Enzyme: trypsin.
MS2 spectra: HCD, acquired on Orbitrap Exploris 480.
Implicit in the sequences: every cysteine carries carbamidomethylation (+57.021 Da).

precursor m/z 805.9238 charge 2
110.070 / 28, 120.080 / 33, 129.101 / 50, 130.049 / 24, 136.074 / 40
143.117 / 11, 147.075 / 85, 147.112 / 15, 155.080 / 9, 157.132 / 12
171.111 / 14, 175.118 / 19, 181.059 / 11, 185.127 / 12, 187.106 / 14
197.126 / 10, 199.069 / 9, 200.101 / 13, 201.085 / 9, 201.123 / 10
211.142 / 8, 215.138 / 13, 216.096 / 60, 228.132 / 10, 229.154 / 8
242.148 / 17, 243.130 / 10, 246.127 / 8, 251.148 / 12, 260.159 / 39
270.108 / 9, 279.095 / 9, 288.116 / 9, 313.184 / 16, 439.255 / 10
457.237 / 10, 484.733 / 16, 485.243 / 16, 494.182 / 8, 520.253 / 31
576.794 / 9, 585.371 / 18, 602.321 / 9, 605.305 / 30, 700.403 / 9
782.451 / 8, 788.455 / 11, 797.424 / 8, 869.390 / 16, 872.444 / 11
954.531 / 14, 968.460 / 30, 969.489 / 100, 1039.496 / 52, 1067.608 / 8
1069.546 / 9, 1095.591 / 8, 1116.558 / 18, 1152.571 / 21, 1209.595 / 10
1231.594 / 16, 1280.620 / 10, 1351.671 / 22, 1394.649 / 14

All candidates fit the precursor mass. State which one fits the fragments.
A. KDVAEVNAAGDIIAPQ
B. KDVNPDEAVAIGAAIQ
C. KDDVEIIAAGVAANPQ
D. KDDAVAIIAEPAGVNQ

The answer is B.

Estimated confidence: 99%
Marked peaks: 130.049 [y1-NH3]; 147.075 [y1]; 200.101 [int(GAA)]; 242.148 [y2-H2O]; 243.130 [y2-NH3]; 260.159 [y2]; 313.184 [y3-H2O]; 457.237 [b4]; 484.733 [b9++]; 520.253 [b10++]; 576.794 [b11++]; 605.305 [b12++]; 869.390 [b8]; 968.460 [b9]; 1039.496 [b10]; 1152.571 [b11]; 1209.595 [b12]; 1351.671 [b14]